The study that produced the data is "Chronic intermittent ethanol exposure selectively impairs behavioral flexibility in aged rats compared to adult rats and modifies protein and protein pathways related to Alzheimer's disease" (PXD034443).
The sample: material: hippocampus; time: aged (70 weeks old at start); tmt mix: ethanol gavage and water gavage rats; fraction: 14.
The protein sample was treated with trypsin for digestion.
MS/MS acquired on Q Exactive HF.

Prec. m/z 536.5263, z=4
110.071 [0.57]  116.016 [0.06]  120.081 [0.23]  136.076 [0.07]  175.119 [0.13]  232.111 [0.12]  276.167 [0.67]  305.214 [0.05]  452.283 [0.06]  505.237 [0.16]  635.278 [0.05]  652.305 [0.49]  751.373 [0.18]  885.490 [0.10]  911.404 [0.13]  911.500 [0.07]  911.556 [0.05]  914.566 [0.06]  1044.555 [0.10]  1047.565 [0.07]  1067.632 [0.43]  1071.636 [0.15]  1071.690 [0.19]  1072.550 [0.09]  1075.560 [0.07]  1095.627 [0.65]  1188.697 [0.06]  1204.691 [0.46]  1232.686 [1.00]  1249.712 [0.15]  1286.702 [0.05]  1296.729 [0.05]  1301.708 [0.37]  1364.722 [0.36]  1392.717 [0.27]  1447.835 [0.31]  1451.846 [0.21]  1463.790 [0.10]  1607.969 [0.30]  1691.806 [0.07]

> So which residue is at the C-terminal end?
Arginine, symbol R.

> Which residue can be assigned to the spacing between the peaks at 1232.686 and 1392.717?
The peaks are 160.031 apart, matching cysteine (C) with carbamidomethylation with residue mass 160.031.

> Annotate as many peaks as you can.
175.119 -> y1 +R, 276.167 -> y2 +T, 505.237 -> y4 +ND, 652.305 -> y5 +F, 751.373 -> y6 +V, 911.404 -> y7 +C(+57.02), 1691.806 -> y13, 452.283 -> b1 +(+304.21)-F, 885.490 -> b4 +YNR, 1095.627 -> b6 +PL, 1232.686 -> b7 +H, 1392.717 -> b8 +C(+57.02), 635.278 -> y5-NH3, 1067.632 -> a6, 1204.691 -> a7, 1364.722 -> a8, 110.071 -> immonium H, 120.081 -> immonium F, 136.076 -> immonium Y, 305.214 -> intact tag

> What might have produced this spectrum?
#1 (+304.21)-FYNRPLHC(+57.02)VFNDTR: 99%

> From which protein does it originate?
Metal transporter (Cnnm1, A0A8I6G7K3), residues 501 to 514.